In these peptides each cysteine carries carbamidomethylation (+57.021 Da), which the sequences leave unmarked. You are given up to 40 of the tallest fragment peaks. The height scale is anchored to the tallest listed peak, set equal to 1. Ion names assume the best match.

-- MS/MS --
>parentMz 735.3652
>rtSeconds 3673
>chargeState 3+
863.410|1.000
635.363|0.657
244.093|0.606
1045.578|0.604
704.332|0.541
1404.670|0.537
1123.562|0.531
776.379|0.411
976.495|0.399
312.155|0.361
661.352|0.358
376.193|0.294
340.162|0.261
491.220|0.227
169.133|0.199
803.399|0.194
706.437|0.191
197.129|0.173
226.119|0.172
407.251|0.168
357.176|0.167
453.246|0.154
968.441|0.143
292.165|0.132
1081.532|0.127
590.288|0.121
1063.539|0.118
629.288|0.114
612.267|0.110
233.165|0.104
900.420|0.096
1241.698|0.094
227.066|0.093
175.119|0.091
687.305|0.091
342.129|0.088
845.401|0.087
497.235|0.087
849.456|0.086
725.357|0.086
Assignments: 863.41 y9, 244.09 b2, 1123.56 y11, 776.38 y8, 976.50 y10, 661.35 y7, 340.16 int NPQ, 226.12 int PQ, 357.18 b3, 453.25 int PQNI, 968.44 b9, 1081.53 b10, 629.29 b6, 612.27 b6-NH3, 227.07 b2-NH3, 845.40 y9-H2O, 497.24 b5-H2O
Candidates, best first: {"DQLSANPQNIFLSN(deam)GASEAVK": "90%"}
Mods: deamidation on N14 | Formula: C94H150N26O35 | Calculated mass: 2203.0757 Da | Mass error: -0.9 ppm | Share of listed intensity explained: 48% | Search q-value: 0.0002 | Order taken from the database: D1-Q2, S4-N6, P7-N9, G15-K21

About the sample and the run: Organism of origin: Schistosoma mansoni. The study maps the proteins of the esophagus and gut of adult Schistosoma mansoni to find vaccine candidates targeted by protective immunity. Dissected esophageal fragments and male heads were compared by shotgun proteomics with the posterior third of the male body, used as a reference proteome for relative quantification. Digestion protease: trypsin.